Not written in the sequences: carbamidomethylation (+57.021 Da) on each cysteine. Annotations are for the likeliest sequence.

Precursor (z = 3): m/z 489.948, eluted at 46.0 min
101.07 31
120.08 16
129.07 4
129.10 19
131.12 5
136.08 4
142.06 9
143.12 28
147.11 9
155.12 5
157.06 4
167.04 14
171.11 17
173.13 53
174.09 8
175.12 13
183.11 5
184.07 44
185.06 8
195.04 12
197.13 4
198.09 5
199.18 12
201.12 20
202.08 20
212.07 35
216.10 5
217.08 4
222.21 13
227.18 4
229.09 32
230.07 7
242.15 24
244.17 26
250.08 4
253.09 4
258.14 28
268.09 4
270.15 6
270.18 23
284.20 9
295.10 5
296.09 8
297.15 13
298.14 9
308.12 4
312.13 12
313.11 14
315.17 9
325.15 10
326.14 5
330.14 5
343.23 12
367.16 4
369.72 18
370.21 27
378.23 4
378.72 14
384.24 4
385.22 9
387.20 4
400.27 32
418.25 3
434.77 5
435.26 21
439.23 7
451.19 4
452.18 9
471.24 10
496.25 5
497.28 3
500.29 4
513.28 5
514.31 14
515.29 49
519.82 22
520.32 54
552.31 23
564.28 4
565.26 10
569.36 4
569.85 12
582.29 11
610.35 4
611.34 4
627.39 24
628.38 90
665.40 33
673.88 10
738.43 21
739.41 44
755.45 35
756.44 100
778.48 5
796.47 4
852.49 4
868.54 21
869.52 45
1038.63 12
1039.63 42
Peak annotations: {"y6": 756.44, "y5": 628.38, "y9++": 520.32, "int(TV-CO)": 173.13, "y4": 515.29, "y7": 869.52, "y6-NH3": 739.41, "y9": 1039.63, "b2-NH3": 212.07, "b2": 229.09, "y3": 400.27, "Q immonium": 101.07, "int(GL-CO)": 143.12, "int(TVG)": 258.14, "y6-NH3++": 370.21, "y2": 244.17, "int(IQ)": 242.15, "int(VGL)": 270.18, "y7++": 435.26, "int(TV)": 201.12, "y1-H2O": 129.10, "int(GL)": 171.11, "b3-NH3": 313.11, "y6++": 378.72, "int(NTV-H2O)": 297.15, "y10++": 569.85, "b3-H2O": 312.13, "int(LI-CO)": 199.18, "b6-NH3": 582.29, "int(LN(deam)R)": 385.22, "int(GLI)": 284.20, "y1": 147.11, "int(NTV)": 315.17, "int(NT-H2O)": 198.09, "b3": 330.14, "int(NT)": 216.10, "int(TV-H2O)": 183.11, "int(QLN(deam)R)": 513.28, "int(LI)": 227.18, "y7-NH3": 852.49}
Rank 1: NNTVGLIQLN(deam)RPK (prob. 95%)
PTMs: deamidation on N10
Chemical formula: C63H110N20O20
Monoisotopic mass: 1466.8205 Da
Backbone bonds with an ion: 10 of 12
Protein: Enoyl-CoA hydratase, mitochondrial (ECHS1, P30084)
Neutral mass: 1466.822 Da
Residues whose order the peaks leave open: G5-L6

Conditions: Derived from Homo sapiens. Sample conditions: material: liver tissue; method: LC-MS/MS, Q Exactive HF. The protease used was trypsin. How were the ions fragmented? By HCD.